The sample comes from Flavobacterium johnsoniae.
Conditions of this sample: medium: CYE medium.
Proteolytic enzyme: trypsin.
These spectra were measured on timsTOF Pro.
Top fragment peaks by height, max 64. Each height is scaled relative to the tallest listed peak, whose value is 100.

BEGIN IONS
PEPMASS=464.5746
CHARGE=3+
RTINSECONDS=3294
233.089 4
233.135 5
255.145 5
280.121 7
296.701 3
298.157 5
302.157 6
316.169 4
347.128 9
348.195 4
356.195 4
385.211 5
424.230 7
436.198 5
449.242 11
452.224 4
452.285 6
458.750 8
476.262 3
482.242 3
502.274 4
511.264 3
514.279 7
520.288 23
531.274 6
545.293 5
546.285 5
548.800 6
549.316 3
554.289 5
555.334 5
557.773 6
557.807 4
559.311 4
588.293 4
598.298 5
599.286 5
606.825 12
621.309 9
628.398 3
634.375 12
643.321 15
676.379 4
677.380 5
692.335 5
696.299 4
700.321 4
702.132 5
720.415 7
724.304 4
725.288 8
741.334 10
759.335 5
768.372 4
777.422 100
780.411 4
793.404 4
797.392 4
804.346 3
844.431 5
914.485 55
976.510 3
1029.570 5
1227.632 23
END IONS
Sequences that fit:
  YNSIHGSIFTPR [99%]
Modifications: none; Molecular formula: C63H94N18O18; Precursor mass error: +1.9 ppm; Explained intensity: 46%; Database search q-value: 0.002; Neutral mass: 1390.702 Da; Cleavage: one end was not made by the enzyme; Residues the ladder does not order: Y1-N2, F9-R12
What each peak is:
255.145,y2-NH3+
356.195,y3-NH3+
449.242,internal-SIFT
452.224,internal-NSIH
502.274,y4-H2O+
514.279,y9++
520.288,y4+
548.800,y10-H2O++
557.807,y10++
720.415,y6+
741.334,b7-H2O+
759.335,b7+
777.422,y7+
914.485,y8+